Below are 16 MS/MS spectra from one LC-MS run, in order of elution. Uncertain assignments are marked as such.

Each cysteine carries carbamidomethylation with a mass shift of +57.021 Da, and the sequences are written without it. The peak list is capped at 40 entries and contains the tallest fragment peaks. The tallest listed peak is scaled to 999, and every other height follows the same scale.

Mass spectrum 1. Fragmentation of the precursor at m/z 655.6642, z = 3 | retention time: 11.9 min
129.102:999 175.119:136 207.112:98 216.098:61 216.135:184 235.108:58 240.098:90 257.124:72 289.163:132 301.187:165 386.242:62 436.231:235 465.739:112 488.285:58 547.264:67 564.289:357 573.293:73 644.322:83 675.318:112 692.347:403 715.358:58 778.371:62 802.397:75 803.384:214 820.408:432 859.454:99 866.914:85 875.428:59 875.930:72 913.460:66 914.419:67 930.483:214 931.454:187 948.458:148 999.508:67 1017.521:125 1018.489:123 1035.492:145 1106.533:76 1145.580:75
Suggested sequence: SKGSKLEEASQQQQFNR, very strong, 98%
Precursor error: -0.2 ppm; Bond coverage: 12 of 16
Identified fragments: y6 at 820.408, y5 at 692.347, y4 at 564.289, y3 at 436.231, b9 at 930.483, y6-NH3 at 803.384, b2 at 216.135, b6^2 at 301.187, y7 at 948.458, y8 at 1035.492, y1 at 175.119, y2 at 289.163, b10 at 1017.521, y5-NH3 at 675.318, b8 at 859.454, y15-NH3^2 at 866.914, y9 at 1106.533, b11 at 1145.580, b11^2 at 573.293, QQ internal at 257.124, y15^2 13C at 875.930, y4-NH3 at 547.264, b10-H2O at 999.508, b9-NH3 at 913.460, GSKL internal at 386.242, SQ internal at 216.098, y15^2 at 875.428, b5 at 488.285

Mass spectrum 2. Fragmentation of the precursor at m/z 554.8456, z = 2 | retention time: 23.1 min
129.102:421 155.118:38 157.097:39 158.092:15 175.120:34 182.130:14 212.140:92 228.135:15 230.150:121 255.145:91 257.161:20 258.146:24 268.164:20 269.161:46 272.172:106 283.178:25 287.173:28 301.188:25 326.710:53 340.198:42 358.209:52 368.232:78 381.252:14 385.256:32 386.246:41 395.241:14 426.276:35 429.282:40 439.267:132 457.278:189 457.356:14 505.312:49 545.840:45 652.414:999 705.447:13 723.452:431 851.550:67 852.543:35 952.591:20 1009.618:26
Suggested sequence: VGTKAPGIIPR, very strong, 99%
Precursor error: +0.2 ppm; Bond coverage: 8 of 10
Identified fragments: y6 at 652.414, y7 at 723.452, a2 at 129.102, b5 at 457.278, b5-H2O at 439.267, a3 at 230.150, y2 at 272.172, y2-NH3 at 255.145, b4-H2O at 368.232, y8 at 851.550, y6^2 at 326.710, GTKA internal at 358.209, y10^2 at 505.312, GTK-H2O internal at 269.161, parent-H2O^2 at 545.840, a5 at 429.282, b2 at 157.097, y8^2 at 426.276, y1 at 175.120, y3 at 385.256, GTK internal at 287.173, y10 at 1009.618, TKA-H2O internal at 283.178, TKA internal at 301.188, b3 at 258.146, PGI internal at 268.164, y9 at 952.591, y1-NH3 at 158.092, PGII internal at 381.252

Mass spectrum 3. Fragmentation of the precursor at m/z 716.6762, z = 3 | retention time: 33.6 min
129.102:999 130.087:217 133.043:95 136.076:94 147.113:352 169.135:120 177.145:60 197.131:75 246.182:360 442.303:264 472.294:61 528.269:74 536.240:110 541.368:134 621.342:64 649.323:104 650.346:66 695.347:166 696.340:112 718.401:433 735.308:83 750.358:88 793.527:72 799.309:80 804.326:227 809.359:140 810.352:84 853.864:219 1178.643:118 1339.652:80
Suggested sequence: KYEDICPSTHNM(ox)DVPVVK, strong, 90%
Precursor error: +1.9 ppm; Bond coverage: 7 of 17
Identified fragments: y1-H2O at 129.102, y2 at 246.182, y1 at 147.113, y4 at 442.303, b13^2 at 804.326, b14^2 at 853.864, y1-NH3 at 130.087, parent-CH4SO^3 at 695.347, b6 at 809.359, y5 at 541.368, VP-CO internal at 169.135, b4 at 536.240, b5 at 649.323, C(cam) immonium at 133.043, Y immonium at 136.076, y13^2 at 750.358, y12 at 1339.652, VP internal at 197.131

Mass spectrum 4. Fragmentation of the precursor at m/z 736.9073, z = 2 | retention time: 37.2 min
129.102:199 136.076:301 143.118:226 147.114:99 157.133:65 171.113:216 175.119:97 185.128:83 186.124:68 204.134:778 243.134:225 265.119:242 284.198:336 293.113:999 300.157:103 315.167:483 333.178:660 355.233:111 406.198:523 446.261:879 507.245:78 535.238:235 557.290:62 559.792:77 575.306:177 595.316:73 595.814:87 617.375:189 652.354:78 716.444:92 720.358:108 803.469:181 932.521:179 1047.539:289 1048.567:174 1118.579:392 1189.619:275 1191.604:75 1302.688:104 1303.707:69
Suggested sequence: GILAADESVGTVGKR, very strong, 99%
Precursor error: +0.4 ppm; Bond coverage: 9 of 14
Identified fragments: GTVG internal at 315.167, y11 at 1118.579, b3 at 284.198, y10 at 1047.539, y12 at 1189.619, a2 at 143.118, b2 at 171.113, y6 at 617.375, y8 at 803.469, y9 at 932.521, b4 at 355.233, y13 at 1302.688, y1 at 175.119, y7 at 716.444, y12^2 13C at 595.814, y11^2 at 559.792, y12^2 at 595.316

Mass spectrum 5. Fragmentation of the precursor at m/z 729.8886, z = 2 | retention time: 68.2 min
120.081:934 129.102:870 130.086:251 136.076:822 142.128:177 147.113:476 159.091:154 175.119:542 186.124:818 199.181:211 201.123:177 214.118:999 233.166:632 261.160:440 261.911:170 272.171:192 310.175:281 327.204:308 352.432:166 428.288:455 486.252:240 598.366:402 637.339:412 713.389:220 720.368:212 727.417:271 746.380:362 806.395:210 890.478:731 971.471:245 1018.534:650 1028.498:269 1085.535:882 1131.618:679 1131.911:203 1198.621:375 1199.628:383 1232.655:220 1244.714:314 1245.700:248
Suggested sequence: FILGGPQGDAGLTGR, strong, 90%
Precursor error: -0.0 ppm; Bond coverage: 5 of 14
Identified fragments: F immonium at 120.081, y12 at 1085.535, a2 at 233.166, y1 at 175.119, b2 at 261.160, y13 13C at 1199.628, y13 at 1198.621, y8 at 746.380, y10^2 at 486.252

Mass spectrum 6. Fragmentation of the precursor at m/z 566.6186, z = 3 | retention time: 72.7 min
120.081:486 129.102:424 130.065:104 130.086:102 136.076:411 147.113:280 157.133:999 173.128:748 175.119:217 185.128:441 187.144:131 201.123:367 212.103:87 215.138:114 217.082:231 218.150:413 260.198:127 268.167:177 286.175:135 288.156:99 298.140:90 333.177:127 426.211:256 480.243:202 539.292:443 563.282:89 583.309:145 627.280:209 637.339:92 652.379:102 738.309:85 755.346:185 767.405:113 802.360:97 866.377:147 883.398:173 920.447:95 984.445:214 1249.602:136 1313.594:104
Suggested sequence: ALTVSELTQQM(ox)FDAK, very strong, 99%
Precursor error: -0.1 ppm; Bond coverage: 11 of 14
Identified fragments: a2 at 157.133, F immonium at 120.081, b2 at 185.128, y1-H2O at 129.102, y2 at 218.150, y2-NH3 at 201.123, y1 at 147.113, SE internal at 217.082, y8 at 984.445, y5 at 627.280, y4 at 480.243, y6 at 755.346, b3-H2O at 268.167, y7 at 883.398, y7-NH3 at 866.377, b6-H2O at 583.309, y11-CH4SO at 1249.602, b3 at 286.175, LT-CO internal at 187.144, y3 at 333.177, LT internal at 215.138, y11 at 1313.594, y1-NH3 at 130.086, TVS internal at 288.156, y8-CH4SO at 920.447, y5-CH4SO at 563.282, y6-NH3 at 738.309

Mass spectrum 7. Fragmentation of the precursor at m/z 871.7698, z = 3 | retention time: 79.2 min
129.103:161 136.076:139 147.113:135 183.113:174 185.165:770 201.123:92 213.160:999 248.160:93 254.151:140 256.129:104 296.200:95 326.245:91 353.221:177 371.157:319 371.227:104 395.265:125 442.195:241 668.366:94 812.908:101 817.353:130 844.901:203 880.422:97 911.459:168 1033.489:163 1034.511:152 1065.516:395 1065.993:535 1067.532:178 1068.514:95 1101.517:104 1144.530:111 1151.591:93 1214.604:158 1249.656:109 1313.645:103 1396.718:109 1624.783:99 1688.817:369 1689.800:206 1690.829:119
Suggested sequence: VIISAPSADAPMFVM(ox)GVNEEKYTK, strong, 90%
Precursor error: +0.4 ppm; Bond coverage: 11 of 23
Identified fragments: b2 at 213.160, a2 at 185.165, y19^2 at 1065.516, y14 at 1688.817, PSAD internal at 371.157, PSADA internal at 442.195, y14^2 at 844.901, y9 at 1067.532, IS-H2O internal at 183.113, y7 at 911.459, y1-H2O at 129.103, Y immonium at 136.076, y1 at 147.113, b4-H2O at 395.265, y21^2 at 1144.530, y12-CH4SO at 1396.718, SAP internal at 256.129, y11 at 1313.645, y14-CH4SO^2 at 812.908, y15^2 at 880.422, y5 at 668.366, y2 at 248.160, IS internal at 201.123, b3 at 326.245

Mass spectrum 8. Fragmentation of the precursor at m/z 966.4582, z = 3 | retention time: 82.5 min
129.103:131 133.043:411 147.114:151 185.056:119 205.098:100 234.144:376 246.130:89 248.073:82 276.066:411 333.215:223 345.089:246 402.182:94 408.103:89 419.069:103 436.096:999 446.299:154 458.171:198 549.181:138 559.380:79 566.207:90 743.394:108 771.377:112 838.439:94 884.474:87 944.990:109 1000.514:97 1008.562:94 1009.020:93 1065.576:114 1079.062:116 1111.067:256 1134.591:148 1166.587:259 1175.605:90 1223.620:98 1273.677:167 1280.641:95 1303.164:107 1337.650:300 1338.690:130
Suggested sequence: CDCLQGFQLTHSLGGGTGSGM(ox)GTLIVSK, weak, 50%; CDCLQGFQLTHSLGGGTGSGM(ox)GTLLVSK, weak, 50%
Leucine and isoleucine cannot be told apart here.
Identified fragments, assuming the first: b3 at 436.096, b2 at 276.066, a1 at 133.043, y2 at 234.144, y15 at 1337.650, y12 at 1166.587, y23^2 at 1111.067, y3 at 333.215, y15-CH4SO at 1273.677, y4 at 446.299, y1 at 147.114, b4 at 549.181, y1-H2O at 129.103, y23-CH4SO^2 at 1079.062, y11 at 1065.576, y20^2 at 944.990, y26-NH3^2 at 1303.164, GF internal at 205.098, y13 at 1223.620, y21-NH3^2 at 1000.514, y14 at 1280.641, CLQ internal at 402.182, y21^2 at 1009.020, a3 at 408.103, a2 at 248.073, y5 at 559.380

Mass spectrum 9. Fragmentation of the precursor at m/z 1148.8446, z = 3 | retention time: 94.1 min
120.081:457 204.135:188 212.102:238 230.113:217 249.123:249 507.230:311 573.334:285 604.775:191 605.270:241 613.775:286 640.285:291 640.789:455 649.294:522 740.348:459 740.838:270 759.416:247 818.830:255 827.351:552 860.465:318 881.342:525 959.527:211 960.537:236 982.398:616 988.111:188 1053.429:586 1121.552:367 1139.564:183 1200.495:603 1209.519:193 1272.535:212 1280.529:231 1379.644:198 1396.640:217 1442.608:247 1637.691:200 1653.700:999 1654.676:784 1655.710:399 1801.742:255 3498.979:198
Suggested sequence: QTFPGHESDINAVTFFPNGNAFATGSDDATCR, strong, 90%
Precursor error: +0.2 ppm; Bond coverage: 11 of 31
Identified fragments: y16 at 1653.700, y9 at 982.398, y11 at 1200.495, y10 at 1053.429, y16^2 at 827.351, y8 at 881.342, b12^2 at 649.294, b14-H2O^2 at 740.348, F immonium at 120.081, b12-NH3^2 at 640.789, y4 at 507.230, b12-H2O^2 at 640.285, b11^2 at 613.775, b14-NH3^2 at 740.838, y16-NH3^2 at 818.830, TF internal at 249.123, y14 at 1442.608, b11-NH3^2 at 605.270, b2-H2O at 212.102, b2 at 230.113, b13 at 1396.640, b13-NH3 at 1379.644, b11-NH3 at 1209.519, b11-H2O^2 at 604.775

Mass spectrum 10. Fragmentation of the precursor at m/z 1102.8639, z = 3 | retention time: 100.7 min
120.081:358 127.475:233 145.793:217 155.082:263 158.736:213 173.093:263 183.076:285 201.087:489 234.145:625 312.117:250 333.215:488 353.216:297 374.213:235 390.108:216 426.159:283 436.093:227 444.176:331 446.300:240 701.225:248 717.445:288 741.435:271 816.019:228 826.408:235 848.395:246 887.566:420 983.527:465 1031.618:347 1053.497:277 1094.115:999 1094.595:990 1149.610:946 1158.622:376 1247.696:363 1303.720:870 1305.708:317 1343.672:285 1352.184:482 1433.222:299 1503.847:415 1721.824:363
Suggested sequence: EAENCDCLQGFQLTHSLGGGTGSGLGTLLVSK, strong, 90%
Precursor error: +1.3 ppm; Bond coverage: 11 of 31
Identified fragments: y24-NH3^2 at 1149.610, y15 at 1303.720, y2 at 234.145, b2 at 201.087, y3 at 333.215, y27^2 at 1352.184, y21-NH3^2 at 983.527, y9 at 887.566, y17 at 1503.847, F immonium at 120.081, y11 at 1031.618, b4 at 444.176, y7 at 717.445, b2-H2O at 183.076, y27-NH3^2 at 1343.672, b4-H2O at 426.159, a2 at 173.093, b3-H2O at 312.117, b6-H2O at 701.225, y4 at 446.300, NCD internal at 390.108

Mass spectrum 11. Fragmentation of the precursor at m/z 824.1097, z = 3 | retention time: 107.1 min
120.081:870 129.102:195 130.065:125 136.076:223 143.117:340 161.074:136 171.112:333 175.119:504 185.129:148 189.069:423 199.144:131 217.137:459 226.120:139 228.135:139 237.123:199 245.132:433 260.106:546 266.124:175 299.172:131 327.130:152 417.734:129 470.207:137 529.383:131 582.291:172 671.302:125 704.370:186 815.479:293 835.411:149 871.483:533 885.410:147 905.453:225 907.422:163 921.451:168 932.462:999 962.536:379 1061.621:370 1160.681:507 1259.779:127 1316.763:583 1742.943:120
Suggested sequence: GMALNLEPDNVGVVVFGNDKLIR, strong, 90%
Precursor error: +0.9 ppm; Bond coverage: 10 of 22
Identified fragments: F immonium at 120.081, y12 at 1316.763, b3 at 260.106, y16^2 at 871.483, y10 at 1160.681, y1 at 175.119, b2 at 189.069, y8 at 962.536, y9 at 1061.621, y7 at 815.479, PDNVGV internal at 582.291, PDN internal at 327.130, AL internal at 185.129, LN internal at 228.135, b5-NH3 at 470.207, a2 at 161.074, VV internal at 199.144, y4 at 529.383, ALN internal at 299.172

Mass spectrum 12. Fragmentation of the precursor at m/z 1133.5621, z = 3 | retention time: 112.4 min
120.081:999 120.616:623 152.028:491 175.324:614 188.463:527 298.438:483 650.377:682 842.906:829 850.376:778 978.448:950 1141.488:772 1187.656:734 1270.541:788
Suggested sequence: LLGAHIIGPGAGELINEAALAM(ox)EYGASCEDIAR, weak, 60%
Identified fragments: y11 at 1270.541, y7 at 850.376, y10 at 1141.488, b14^2 at 650.377

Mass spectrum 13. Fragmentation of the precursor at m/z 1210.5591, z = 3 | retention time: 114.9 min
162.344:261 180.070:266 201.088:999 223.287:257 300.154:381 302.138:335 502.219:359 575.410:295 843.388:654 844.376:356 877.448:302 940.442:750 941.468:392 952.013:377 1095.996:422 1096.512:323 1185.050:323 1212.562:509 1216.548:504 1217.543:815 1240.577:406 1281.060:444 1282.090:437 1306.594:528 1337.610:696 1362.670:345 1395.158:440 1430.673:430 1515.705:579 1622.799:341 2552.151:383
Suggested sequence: AEVSDVGNAILEGADCVMLSGETAKGDYPM(ox)VCVR, strong, 85%
Precursor error: +1.0 ppm; Bond coverage: 9 of 33
Identified fragments: b2 at 201.088, y7 at 940.442, y24^2 at 1337.610, b9 at 843.388, y22^2 at 1216.548, y23^2 at 1281.060, y10 at 1240.577, b3 at 300.154, b5 at 502.219, VSD internal at 302.138

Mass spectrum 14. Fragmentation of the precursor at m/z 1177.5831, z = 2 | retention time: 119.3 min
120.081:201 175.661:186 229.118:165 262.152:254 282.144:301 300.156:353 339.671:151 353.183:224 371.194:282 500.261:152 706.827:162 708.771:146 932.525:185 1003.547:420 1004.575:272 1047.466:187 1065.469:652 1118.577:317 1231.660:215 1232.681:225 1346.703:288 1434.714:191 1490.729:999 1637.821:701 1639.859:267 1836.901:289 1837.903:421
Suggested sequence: EVAAFAQFGSDLDASTQQLLSR, very strong, 99%
Precursor error: -1.4 ppm; Bond coverage: 12 of 21
Identified fragments: y14 at 1490.729, y15 at 1637.821, y17 13C at 1837.903, y9 at 1003.547, b3 at 300.156, y10 at 1118.577, b3-H2O at 282.144, y17 at 1836.901, y12 at 1346.703, b4 at 371.194, y2 at 262.152, b4-H2O at 353.183, y11 at 1231.660, F immonium at 120.081, y8 at 932.525, b2 at 229.118

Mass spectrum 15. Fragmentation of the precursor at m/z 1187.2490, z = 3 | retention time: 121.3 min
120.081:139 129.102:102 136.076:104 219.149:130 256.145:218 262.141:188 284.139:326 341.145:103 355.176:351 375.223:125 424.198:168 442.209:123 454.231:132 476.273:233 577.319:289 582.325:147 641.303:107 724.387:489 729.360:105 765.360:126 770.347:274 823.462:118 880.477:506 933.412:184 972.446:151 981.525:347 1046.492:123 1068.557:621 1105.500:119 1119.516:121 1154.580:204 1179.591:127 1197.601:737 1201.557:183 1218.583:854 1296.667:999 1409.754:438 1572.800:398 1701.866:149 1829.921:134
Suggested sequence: VFNEM(ox)KPENIPWASAGAEYIVESTGVFTTLDK, very strong, 99%
Precursor error: +0.7 ppm; Bond coverage: 17 of 31
Identified fragments: y12 at 1296.667, b10 at 1218.583, y11 at 1197.601, y10 at 1068.557, y8 at 880.477, y6 at 724.387, y13 at 1409.754, PWA internal at 355.176, y9 at 981.525, PW internal at 284.139, y5 at 577.319, y4 at 476.273, PW-CO internal at 256.145, b10-CH4SO at 1154.580, y2 at 262.141, b10-NH3 at 1201.557, y15 at 1701.866, F immonium at 120.081, y17 at 1829.921, PENI internal at 454.231, a2 at 219.149, y11-H2O at 1179.591, b6 at 765.360, y3 at 375.223, PWAS internal at 442.209, b9 at 1105.500, y7 at 823.462, Y immonium at 136.076, PEN internal at 341.145, y1-H2O at 129.102

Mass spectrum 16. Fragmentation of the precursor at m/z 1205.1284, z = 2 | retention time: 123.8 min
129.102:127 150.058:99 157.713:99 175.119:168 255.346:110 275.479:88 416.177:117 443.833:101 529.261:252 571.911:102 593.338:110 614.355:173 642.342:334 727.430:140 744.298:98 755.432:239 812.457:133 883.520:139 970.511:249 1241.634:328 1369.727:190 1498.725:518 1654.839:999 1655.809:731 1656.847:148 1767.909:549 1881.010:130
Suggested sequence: DKGDLLLGVEQGVDMVFASFIR, strong, 90%
Precursor error: +0.5 ppm; Bond coverage: 10 of 21
Identified fragments: y15 at 1654.839, y16 at 1767.909, y13 at 1498.725, b6 at 642.342, y11 at 1241.634, b5 at 529.261, y8 at 970.511, b7 at 755.432, a6 at 614.355, y1 at 175.119, a7 at 727.430, b8 at 812.457, y17 at 1881.010, b4 at 416.177, y5 at 593.338

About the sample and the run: Protease: trypsin. Instrument | Q Exactive HF.